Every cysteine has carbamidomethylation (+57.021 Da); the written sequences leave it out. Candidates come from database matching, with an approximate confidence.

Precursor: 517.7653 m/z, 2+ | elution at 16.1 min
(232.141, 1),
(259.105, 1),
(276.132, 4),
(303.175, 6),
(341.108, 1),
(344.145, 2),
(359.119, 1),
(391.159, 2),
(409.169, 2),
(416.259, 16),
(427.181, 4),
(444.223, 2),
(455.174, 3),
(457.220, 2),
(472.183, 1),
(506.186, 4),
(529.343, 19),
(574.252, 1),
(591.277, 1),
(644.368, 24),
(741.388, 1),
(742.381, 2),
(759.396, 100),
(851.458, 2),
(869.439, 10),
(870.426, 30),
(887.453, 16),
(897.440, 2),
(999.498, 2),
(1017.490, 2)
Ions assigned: y2 +GR 232.141, y3 +A 303.175, y4 +L 416.259, y5 +I 529.343, y6 +D 644.368, y7 +D 759.396, y8 +Q 887.453, b2 +FQ 276.132, b3 +D 391.159, b4 +D 506.186, y7-H2O 741.388, y8-H2O 869.439, y8-NH3 870.426, b2-NH3 259.105, internal DDI 344.145, internal QDD 359.119
Shortlist:
1. FQDDILAGR, probability 99%
Modifications: none
Elemental formula: C45H71N13O15
Theoretical neutral mass: 1033.5193 Da
Intensity explained: 90%
Stretches of unproven order: G8-R9

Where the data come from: The digestion used trypsin. Measured on timsTOF Pro.